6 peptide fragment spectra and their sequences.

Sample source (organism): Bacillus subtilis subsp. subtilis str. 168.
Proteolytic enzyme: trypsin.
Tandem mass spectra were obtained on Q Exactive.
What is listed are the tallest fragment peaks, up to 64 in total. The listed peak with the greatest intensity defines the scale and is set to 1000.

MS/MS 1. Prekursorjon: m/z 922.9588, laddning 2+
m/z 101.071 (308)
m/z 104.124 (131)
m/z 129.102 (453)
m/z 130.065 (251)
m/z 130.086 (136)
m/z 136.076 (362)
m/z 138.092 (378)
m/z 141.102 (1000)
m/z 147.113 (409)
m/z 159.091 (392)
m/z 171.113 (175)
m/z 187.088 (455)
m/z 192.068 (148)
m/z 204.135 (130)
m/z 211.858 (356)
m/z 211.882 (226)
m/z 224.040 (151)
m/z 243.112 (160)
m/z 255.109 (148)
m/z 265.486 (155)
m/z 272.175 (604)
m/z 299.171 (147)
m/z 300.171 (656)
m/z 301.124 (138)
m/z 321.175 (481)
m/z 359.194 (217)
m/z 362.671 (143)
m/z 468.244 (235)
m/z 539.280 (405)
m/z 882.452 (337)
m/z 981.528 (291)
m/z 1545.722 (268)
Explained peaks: [(129.10, "y1-H2O"), (130.09, "y1-NH3"), (136.08, "immonium Y"), (147.11, "y1"), (159.09, "immonium W"), (272.18, "a2"), (300.17, "b2"), (321.18, "y3"), (468.24, "y4"), (539.28, "y5"), (882.45, "y8"), (981.53, "y9"), (1545.72, "y14")]
Proposed peptide: IWNGTEYVETIAFSSK
Estimated confidence: high
Mods: none

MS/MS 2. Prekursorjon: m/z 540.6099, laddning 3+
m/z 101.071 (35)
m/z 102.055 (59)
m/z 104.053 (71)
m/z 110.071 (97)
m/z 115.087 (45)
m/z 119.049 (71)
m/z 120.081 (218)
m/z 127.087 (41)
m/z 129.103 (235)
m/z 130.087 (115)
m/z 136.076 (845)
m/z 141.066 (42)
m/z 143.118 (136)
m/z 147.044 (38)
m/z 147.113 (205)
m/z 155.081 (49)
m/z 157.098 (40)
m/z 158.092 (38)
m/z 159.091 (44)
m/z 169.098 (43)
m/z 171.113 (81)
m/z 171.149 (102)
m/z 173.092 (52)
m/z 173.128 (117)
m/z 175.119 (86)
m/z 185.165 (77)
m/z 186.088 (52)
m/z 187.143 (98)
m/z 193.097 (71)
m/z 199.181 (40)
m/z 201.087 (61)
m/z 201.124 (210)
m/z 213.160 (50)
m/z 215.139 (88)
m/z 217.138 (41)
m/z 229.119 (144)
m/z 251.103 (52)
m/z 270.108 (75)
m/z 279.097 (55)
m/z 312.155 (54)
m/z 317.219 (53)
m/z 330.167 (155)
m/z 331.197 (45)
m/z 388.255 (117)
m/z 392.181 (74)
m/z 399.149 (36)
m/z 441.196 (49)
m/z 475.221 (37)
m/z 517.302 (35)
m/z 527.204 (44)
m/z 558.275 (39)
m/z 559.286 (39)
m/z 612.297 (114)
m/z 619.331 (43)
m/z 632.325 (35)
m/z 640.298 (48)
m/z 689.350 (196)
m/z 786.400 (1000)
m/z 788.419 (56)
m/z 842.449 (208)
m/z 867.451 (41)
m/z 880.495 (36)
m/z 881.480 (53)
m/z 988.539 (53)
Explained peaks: [(102.06, "immonium E"), (127.09, "internal-PG-CO"), (129.10, "y1-H2O"), (130.09, "y1-NH3"), (136.08, "immonium Y"), (143.12, "internal-GI-CO"), (147.11, "y1"), (155.08, "internal-PG"), (171.11, "internal-GI"), (173.09, "internal-EA-CO"), (187.14, "internal-TL-CO"), (201.09, "internal-EA"), (201.12, "a2"), (215.14, "internal-TL"), (229.12, "b2"), (251.10, "internal-DY-CO"), (270.11, "internal-PGD"), (279.10, "internal-DY"), (312.16, "b3-H2O"), (317.22, "y3"), (330.17, "b3"), (388.26, "y4"), (392.18, "internal-LDY"), (399.15, "internal-PGDE"), (517.30, "y5"), (558.28, "b5"), (632.33, "y6"), (689.35, "y7"), (786.40, "y8"), (881.48, "y9-H2O")]
Proposed peptide: VETLDYLPGDEAGIK
Estimated confidence: very high
Mods: none

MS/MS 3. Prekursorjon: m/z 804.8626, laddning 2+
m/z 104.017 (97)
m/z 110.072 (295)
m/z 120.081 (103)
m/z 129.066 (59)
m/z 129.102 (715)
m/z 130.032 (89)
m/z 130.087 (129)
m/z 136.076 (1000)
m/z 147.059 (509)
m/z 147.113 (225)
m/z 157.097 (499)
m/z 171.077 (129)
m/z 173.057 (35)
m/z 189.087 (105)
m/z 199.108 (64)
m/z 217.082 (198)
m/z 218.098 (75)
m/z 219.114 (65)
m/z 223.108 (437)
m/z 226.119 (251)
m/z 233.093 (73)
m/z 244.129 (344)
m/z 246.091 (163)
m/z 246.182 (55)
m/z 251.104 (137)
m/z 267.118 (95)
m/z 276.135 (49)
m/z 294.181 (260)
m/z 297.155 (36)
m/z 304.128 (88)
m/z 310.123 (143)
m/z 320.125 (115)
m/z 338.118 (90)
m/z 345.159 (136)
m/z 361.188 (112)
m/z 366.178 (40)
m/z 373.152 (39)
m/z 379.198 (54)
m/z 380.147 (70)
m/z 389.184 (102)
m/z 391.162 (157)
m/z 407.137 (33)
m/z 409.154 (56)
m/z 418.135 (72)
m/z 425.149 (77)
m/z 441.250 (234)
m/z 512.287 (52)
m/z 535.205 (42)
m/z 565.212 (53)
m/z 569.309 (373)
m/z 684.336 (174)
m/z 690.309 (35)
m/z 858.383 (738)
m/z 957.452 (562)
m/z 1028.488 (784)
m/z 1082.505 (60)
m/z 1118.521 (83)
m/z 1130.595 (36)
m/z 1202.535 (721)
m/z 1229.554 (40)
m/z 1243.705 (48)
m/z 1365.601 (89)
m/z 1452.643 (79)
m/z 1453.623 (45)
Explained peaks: [(120.08, "immonium F"), (129.07, "internal-GA"), (129.10, "a2"), (130.09, "y1-NH3"), (136.08, "immonium Y"), (147.11, "y1"), (157.10, "b2"), (173.06, "internal-DG"), (218.10, "internal-C[+71.0371]A-CO"), (219.11, "internal-AF"), (223.11, "internal-SY-CO"), (226.12, "b3-H2O"), (233.09, "internal-SY-H2O"), (244.13, "b3"), (246.09, "internal-C[+71.0371]A"), (251.10, "internal-SY"), (276.14, "internal-GAF"), (294.18, "y2"), (310.12, "internal-YC[+71.0371]-CO"), (338.12, "internal-YC[+71.0371]"), (345.16, "internal-C[+71.0371]AV"), (389.18, "b4-H2O"), (391.16, "internal-DGAF"), (407.14, "internal-SYC[+71.0371]-H2O"), (409.15, "internal-YC[+71.0371]A"), (425.15, "internal-SYC[+71.0371]"), (441.25, "y3"), (512.29, "y4"), (569.31, "y5"), (684.34, "y6"), (858.38, "y7"), (957.45, "y8"), (1028.49, "y9"), (1202.54, "y10"), (1365.60, "y11"), (1452.64, "y12")]
Proposed peptide: GVSYC[+71.0371]AVC[+71.0371]DGAFFK
Estimated confidence: high

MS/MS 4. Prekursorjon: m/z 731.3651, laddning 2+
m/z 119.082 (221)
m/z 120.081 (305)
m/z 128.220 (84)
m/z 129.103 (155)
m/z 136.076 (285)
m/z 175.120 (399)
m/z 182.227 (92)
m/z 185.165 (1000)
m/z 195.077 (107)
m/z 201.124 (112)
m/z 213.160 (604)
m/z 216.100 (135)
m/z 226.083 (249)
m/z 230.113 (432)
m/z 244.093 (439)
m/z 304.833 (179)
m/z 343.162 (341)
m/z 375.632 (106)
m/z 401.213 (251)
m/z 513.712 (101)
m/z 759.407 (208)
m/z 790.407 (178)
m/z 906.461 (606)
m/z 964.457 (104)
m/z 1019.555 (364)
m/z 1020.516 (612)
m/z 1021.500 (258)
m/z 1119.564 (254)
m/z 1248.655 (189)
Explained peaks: [(120.08, "immonium F"), (175.12, "y1"), (216.10, "a2"), (226.08, "b2-H2O"), (244.09, "b2"), (343.16, "b3"), (401.21, "y3"), (790.41, "y6"), (1020.52, "y8"), (1119.56, "y9")]
Proposed peptide: QDVVTEFLEPER
Estimated confidence: very high
Mods: none

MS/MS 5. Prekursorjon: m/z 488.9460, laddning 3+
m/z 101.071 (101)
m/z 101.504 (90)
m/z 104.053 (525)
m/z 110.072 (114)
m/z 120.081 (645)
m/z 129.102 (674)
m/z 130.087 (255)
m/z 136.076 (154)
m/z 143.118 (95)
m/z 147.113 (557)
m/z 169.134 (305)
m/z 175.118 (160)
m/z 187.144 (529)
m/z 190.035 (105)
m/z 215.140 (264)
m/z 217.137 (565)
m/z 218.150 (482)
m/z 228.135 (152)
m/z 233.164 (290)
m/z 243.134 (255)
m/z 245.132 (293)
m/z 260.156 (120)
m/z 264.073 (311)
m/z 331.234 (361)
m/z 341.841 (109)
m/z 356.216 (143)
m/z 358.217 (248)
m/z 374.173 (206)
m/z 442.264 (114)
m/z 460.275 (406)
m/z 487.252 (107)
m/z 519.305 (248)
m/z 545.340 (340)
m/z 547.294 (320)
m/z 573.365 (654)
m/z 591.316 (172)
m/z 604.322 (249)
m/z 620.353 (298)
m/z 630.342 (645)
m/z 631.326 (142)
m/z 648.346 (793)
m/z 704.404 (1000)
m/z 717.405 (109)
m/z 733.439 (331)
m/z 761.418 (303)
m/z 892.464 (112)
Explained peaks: [(104.05, "immonium M"), (129.10, "y1-H2O"), (130.09, "y1-NH3"), (136.08, "immonium Y"), (147.11, "y1"), (187.14, "internal-LT-CO"), (215.14, "internal-LT"), (217.14, "internal-IM-CO"), (218.15, "y2"), (243.13, "internal-IE"), (245.13, "internal-IM"), (331.23, "y3"), (356.22, "internal-IEL"), (358.22, "internal-IMI"), (374.17, "internal-MIE"), (442.26, "y4-H2O"), (460.28, "y4"), (519.31, "a5"), (547.29, "b5"), (573.37, "y5"), (620.35, "a6"), (630.34, "b6-H2O"), (631.33, "b6-NH3"), (648.35, "b6"), (704.40, "y6"), (733.44, "a7"), (761.42, "b7"), (892.46, "b8")]
Proposed peptide: GRYGLTIMIELAK
Estimated confidence: very high
Mods: none

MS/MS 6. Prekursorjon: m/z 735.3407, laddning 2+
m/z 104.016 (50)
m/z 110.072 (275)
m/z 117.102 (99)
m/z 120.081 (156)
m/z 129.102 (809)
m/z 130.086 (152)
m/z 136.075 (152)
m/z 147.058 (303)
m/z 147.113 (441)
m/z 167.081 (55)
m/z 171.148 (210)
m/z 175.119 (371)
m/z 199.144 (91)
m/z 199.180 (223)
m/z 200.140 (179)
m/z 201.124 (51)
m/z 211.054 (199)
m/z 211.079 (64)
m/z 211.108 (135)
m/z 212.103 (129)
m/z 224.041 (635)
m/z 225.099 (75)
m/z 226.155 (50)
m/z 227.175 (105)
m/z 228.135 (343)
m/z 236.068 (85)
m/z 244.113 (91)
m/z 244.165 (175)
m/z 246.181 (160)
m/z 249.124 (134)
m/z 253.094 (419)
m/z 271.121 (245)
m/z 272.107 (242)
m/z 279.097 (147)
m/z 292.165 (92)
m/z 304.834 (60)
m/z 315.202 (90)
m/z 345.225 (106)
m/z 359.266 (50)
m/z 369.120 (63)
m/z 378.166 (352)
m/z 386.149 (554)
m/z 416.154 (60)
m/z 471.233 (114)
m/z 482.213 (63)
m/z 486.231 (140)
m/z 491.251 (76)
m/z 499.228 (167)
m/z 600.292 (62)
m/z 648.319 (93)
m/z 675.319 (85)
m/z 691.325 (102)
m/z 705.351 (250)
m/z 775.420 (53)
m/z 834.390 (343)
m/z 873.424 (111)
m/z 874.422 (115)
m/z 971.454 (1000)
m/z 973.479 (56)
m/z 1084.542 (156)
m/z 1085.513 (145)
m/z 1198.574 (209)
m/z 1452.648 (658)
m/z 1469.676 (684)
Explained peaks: [(110.07, "immonium H"), (147.06, "a1"), (175.12, "y1"), (244.11, "a2"), (272.11, "b2"), (345.23, "y3"), (369.12, "b3-NH3"), (386.15, "b3"), (482.21, "b4-NH3"), (486.23, "y7++"), (499.23, "b4"), (648.32, "y10++"), (705.35, "y5"), (834.39, "y6"), (971.45, "y7"), (1084.54, "y8"), (1198.57, "y9"), (1469.68, "parent")]
Proposed peptide: C[+71.0371]PNIHEC[+71.0371]WAVR
Estimated confidence: high